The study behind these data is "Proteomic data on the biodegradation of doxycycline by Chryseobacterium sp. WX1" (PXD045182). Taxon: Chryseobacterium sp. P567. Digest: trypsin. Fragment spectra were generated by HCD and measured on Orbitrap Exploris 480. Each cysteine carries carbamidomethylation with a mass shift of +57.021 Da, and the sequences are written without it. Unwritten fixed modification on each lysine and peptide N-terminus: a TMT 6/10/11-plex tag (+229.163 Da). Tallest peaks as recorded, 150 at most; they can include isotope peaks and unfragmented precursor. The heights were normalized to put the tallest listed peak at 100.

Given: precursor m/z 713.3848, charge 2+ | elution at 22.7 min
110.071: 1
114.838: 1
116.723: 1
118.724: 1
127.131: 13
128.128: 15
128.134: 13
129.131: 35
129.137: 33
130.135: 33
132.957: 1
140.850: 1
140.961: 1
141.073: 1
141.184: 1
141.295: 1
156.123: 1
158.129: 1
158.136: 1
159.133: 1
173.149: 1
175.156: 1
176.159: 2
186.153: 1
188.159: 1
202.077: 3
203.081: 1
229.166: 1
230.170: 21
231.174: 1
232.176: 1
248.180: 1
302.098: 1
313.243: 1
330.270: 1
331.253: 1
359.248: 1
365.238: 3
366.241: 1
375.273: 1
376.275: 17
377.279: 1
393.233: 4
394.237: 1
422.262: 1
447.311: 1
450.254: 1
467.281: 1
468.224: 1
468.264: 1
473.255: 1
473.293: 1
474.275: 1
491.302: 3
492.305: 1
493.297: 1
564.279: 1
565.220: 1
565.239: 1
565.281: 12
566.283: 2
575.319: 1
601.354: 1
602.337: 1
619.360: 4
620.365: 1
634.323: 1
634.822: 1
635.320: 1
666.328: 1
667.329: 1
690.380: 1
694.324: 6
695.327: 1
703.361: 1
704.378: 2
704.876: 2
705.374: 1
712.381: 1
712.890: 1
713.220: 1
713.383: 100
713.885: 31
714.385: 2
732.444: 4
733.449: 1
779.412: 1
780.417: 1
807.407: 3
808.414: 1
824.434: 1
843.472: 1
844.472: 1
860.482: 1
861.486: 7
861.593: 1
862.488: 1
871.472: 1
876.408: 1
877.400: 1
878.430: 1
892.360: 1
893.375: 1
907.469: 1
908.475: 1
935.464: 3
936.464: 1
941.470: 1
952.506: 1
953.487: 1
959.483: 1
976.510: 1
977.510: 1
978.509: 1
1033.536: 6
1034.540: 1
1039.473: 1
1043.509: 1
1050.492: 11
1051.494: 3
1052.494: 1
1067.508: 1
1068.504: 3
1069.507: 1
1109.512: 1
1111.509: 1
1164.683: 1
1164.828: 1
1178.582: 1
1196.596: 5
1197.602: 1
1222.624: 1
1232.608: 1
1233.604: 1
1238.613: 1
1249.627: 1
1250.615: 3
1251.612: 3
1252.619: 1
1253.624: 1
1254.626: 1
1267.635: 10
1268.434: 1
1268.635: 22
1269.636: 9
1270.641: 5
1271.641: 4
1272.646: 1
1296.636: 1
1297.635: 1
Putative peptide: YGDELQDK
Estimated probability: 0.99
PTMs: only the fixed ones; Calculated mass: 1424.7553 Da; Intensity explained: 81%; Source protein: ABC transporter permease (EG352_10475, A0A1Z3W3Y0); Position in protein: 238-245; Measured neutral mass: 1424.755 Da; Residues the ladder does not order: none
Peaks accounted for:
prec^2	713.383
reporter ion	129.131
reporter ion	130.135
reporter ion	129.137
prec^2+i	713.885
cleaved tag	230.170
y1	376.275
reporter ion	128.128
reporter ion	128.134
reporter ion	127.131
b3	565.281
b7	1050.492
y5	861.486
y7	1033.536
b4	694.324
b1	393.233
y3	619.360
y4	732.444
y2	491.302
b5	807.407
b6	935.464
a1	365.238
b7+i	1051.494
prec-18^2	704.378
prec-18^2+i	704.876
b3+i	566.283
prec^2+2i	714.385
b2	450.254
y5+i	862.488
a5	779.412
a4	666.328
y1+i	377.279
y6	976.510
cleaved tag+i	231.174
a6	907.469
b4+i	695.327
y5-18	843.472
y7+i	1034.540
prec-18^2+2i	705.374
b6+i	936.464
b5+i	808.414
y4+i	733.449
y3-17	602.337
y1-17	359.248
y5-18+i	844.472
y2+i	492.305
y2-17	474.275
y2-18	473.293
y3+i	620.365
a1+i	366.241
int(GDE)	302.098
a5+i	780.417
a4+i	667.329
b7+2i	1052.494
b1+i	394.237
y6+i	977.510
a6+i	908.475
y6-17	959.483
a2	422.262
y3-18	601.354
cleaved tag+2i	232.176